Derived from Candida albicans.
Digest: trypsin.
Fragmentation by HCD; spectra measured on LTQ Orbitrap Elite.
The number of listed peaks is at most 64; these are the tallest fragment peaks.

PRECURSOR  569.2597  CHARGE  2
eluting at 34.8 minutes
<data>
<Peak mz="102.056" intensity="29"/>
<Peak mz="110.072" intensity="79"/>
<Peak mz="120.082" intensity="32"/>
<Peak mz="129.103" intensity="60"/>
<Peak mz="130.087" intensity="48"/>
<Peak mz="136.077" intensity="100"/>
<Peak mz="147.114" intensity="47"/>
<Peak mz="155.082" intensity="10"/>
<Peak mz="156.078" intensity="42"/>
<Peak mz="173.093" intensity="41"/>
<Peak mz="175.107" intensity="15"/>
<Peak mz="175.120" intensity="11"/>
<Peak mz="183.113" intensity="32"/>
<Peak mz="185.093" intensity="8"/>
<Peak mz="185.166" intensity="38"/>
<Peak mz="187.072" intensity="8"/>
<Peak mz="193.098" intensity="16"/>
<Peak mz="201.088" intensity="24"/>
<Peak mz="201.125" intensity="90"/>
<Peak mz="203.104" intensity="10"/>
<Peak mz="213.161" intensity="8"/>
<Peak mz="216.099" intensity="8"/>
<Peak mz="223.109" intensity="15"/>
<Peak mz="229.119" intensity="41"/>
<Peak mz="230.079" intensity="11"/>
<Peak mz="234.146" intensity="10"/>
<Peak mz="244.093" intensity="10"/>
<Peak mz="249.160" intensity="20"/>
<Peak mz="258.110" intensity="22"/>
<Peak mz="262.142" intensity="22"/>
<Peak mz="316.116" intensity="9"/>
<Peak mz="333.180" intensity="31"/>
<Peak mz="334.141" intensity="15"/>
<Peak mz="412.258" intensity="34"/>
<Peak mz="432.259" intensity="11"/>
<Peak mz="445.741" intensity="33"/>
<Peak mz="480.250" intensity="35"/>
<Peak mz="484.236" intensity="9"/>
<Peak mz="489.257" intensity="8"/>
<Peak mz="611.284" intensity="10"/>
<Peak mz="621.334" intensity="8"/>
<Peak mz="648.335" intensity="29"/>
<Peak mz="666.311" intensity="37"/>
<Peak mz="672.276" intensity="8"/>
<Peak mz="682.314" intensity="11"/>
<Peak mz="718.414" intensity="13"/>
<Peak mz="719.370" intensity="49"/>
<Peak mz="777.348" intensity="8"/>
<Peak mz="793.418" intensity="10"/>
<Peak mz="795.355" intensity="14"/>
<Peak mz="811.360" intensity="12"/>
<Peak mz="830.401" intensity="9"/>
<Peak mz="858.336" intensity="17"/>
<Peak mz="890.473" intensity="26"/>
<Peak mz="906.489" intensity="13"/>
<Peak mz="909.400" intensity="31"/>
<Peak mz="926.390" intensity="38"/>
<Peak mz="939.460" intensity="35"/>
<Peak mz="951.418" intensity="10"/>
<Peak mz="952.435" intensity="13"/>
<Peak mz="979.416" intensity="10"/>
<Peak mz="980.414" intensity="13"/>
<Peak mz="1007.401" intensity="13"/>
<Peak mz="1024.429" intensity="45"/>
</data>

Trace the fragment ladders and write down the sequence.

The neutral mass is 1136.505 Da for the 2+ precursor at m/z 569.2597.

The y ladder begins at 19.018 (water plus a proton) and is read from the C-terminus:
y1 147.114: +128.096 = K
y2 262.142: +115.028 = D
y3 333.180: +71.038 = A
y4 480.250: +147.070 = F
y(n) 666.311: +186.061 = a gap that may be W, or A + D, or E + G (this step gives no order)
y(n) 795.355: +129.044 = E
y(n) 909.400: +114.045 = N
y(n) 1024.429: +115.029 = D
From the final y ion to the whole peptide (MH+): 113.08 = L/I

So far the sequence reads LDNE[gap 186.061]FADK, with masses in place of the unread parts. Read L as L or I.

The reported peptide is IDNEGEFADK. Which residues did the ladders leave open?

Gap 186.061 -> GE (186.064)
Its calculated mass is 1136.499 Da, and the precursor gives 1136.505.

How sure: 99%
Peaks accounted for: imm. E = 102.056 | imm. F = 120.082 | y1-H2O = 129.103 | y1-NH3 = 130.087 | y1 = 147.114 | a2 = 201.125 | b2 = 229.119 | y2 = 262.142 | int(EGE) = 316.116 | y3 = 333.180 | int(GEF) = 334.141 | y4 = 480.250 | y6 = 666.311 | y7-H2O = 777.348 | y7 = 795.355 | y8 = 909.400 | y9-NH3 = 1007.401 | y9 = 1024.429